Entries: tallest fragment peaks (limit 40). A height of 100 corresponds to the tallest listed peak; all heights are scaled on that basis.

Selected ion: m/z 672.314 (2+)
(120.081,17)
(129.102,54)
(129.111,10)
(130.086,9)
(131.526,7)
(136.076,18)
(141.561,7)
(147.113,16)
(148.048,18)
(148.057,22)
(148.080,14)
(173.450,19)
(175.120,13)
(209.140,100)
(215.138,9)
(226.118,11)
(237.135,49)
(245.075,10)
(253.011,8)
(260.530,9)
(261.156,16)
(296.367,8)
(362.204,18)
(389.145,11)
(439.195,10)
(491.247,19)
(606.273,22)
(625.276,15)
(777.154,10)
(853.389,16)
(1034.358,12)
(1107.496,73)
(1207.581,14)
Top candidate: HVSDWLDETNK
Probability: 99%
Modifications: none; Chemical formula: C58H86N16O21; Calculated monoisotopic mass: 1342.6153 Da; Cleavages seen: 8 of 10; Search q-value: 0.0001; Protein's organism: Homo sapiens; Stretches of unproven order: H1-V2, S3-D4
Marked peaks:
(120.081,17) (?)
(129.102,54) (y1-H2O)
(129.111,10) (?)
(130.086,9) (y1-NH3)
(131.526,7) (?)
(136.076,18) (?)
(141.561,7) (?)
(147.113,16) (y1)
(148.048,18) (?)
(148.057,22) (?)
(148.080,14) (?)
(173.450,19) (?)
(175.120,13) (?)
(209.140,100) (a2)
(215.138,9) (?)
(226.118,11) (?)
(237.135,49) (b2)
(245.075,10) (int. DE)
(253.011,8) (?)
(260.530,9) (?)
(261.156,16) (y2)
(296.367,8) (?)
(362.204,18) (y3)
(389.145,11) (int. SDW)
(439.195,10) (b4)
(491.247,19) (y4)
(606.273,22) (y5)
(625.276,15) (b5)
(777.154,10) (?)
(853.389,16) (b7)
(1034.358,12) (?)
(1107.496,73) (y9)
(1207.581,14) (?)

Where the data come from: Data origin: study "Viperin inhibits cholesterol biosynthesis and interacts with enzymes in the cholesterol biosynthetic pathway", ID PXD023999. Sample from Homo sapiens. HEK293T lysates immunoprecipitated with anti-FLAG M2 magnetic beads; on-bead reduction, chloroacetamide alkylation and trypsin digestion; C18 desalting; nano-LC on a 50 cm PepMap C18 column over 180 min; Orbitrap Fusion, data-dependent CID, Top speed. The sample: strain: HEK293T; material: cells; genotype: 3x-FLAG-viperin overexpression; treatment: anti-FLAG pull-down; extract: anti-FLAG immunoprecipitation. Protein digestion was performed with trypsin. Acquisition details: instrument Orbitrap Fusion, fragmentation HCD.